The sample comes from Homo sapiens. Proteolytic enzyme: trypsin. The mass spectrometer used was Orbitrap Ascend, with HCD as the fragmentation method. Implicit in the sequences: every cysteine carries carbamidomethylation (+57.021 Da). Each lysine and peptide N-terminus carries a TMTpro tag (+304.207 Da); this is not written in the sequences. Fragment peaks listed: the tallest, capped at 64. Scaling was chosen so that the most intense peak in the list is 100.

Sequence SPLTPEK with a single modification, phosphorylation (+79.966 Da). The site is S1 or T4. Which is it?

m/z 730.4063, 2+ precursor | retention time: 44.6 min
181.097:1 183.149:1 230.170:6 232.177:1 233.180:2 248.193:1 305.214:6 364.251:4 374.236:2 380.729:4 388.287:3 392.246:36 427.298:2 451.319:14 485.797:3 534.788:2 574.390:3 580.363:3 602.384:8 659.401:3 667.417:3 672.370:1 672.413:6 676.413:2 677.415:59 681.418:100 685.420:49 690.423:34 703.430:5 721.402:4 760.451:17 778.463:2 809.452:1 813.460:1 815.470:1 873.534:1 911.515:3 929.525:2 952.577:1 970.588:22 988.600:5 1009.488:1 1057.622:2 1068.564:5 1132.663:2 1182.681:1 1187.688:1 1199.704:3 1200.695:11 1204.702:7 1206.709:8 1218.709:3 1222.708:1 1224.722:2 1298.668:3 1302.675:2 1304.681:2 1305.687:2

T4, not S1, is consistent with b1 at 392.246, b3 at 602.384 and y6 at 1068.564. The modification sits at T4, so the peptide is SPLT(+79.97)PEK.

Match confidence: secure, 99%
Fragment ions: 681.42 = prec-H3PO4^2, 677.42 = y3, 685.42 = b4-H3PO4, 392.25 = b1, 970.59 = y6-H3PO4, 760.45 = y4-H3PO4, 451.32 = y1, 602.38 = b3, 305.21 = tag ion, 1068.56 = y6, 380.73 = y4-H3PO4^2, 364.25 = a1, 721.40 = prec-H2O^2, 659.40 = y3-H2O, 574.39 = a3, 580.36 = y2, 485.80 = y6-H3PO4^2, 911.52 = b6-H3PO4, 534.79 = y6^2, 873.53 = y5-H3PO4, 1009.49 = b6